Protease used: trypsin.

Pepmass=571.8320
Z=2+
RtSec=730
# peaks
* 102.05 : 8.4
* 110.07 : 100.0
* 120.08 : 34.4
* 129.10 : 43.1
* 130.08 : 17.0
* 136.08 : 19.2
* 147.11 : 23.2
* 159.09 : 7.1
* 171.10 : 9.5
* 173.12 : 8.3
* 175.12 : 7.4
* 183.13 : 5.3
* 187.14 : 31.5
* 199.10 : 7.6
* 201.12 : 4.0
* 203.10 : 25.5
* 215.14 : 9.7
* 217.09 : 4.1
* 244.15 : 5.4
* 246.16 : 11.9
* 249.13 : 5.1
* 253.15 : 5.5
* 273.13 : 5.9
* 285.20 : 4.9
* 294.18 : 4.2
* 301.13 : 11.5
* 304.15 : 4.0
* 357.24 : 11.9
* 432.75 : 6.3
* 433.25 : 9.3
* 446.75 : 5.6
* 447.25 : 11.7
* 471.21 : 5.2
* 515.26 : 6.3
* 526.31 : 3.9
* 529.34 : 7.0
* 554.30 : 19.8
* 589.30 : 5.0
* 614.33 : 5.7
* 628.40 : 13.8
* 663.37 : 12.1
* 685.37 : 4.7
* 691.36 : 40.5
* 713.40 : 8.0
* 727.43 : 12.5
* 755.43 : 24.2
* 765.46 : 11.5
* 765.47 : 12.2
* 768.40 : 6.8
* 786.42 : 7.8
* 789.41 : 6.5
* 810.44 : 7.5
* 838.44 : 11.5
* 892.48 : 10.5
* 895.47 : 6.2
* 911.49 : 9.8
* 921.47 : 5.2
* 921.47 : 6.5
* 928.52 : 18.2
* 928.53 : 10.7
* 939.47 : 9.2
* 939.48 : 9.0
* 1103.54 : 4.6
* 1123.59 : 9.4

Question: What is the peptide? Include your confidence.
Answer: TIYHVATPLK
ID confidence: 0.99
Not ruled out: n/a

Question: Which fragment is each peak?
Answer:
110.07 immonium H
136.08 immonium Y
147.11 y1
187.14 a2
215.14 b2
357.24 y3
515.26 b4
529.34 y5
614.33 b5
628.40 y6
685.37 b6
765.46 y7
768.40 b7-H2O
786.42 b7
911.49 y8-NH3
928.53 y8

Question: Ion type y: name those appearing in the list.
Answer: y1, y3, y5, y6, y7 and y8.

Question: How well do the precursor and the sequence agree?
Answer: The deviation from the calculated m/z of 571.8320 is -0.1 ppm.

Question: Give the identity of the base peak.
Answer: m/z 110.07 is labelled immonium H, which refers to the immonium ion of histidine.